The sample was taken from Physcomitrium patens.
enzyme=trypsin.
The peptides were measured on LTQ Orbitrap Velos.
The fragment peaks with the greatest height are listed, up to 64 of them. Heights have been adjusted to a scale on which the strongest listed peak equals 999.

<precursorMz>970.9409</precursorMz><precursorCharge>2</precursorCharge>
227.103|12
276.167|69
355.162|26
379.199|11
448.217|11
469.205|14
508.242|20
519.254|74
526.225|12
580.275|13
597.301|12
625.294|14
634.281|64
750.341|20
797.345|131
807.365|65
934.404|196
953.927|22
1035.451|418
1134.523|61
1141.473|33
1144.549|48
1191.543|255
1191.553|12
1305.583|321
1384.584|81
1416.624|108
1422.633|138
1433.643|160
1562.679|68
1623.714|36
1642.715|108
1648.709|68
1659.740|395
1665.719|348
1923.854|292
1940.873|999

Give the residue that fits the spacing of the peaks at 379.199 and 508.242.
Peak-to-peak difference 129.043; matches glutamate (E), residue mass 129.043.

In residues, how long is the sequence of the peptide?
18 amino acid residues.

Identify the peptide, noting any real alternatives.
(-17.03)-QGLPEQNGVTHYDAGDTR
Confidence in the match: almost certain, 99%

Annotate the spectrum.
227.103 [internal PE], 276.167 [y2], 355.162 [internal PEQ], 379.199 [b4], 448.217 [y4], 469.205 [internal PEQN], 508.242 [b5], 519.254 [y5], 526.225 [internal PEQNG], 625.294 [internal PEQNGV], 634.281 [y6], 750.341 [b7], 797.345 [y7], 807.365 [b8], 934.404 [y8], 1035.451 [y9], 1134.523 [y10], 1144.549 [b11], 1191.543 [y11], 1305.583 [y12], 1416.624 [y13-NH3], 1422.633 [b13], 1433.643 [y13], 1562.679 [y14], 1642.715 [y15-NH3], 1659.740 [y15], 1665.719 [b16], 1940.873 [prec]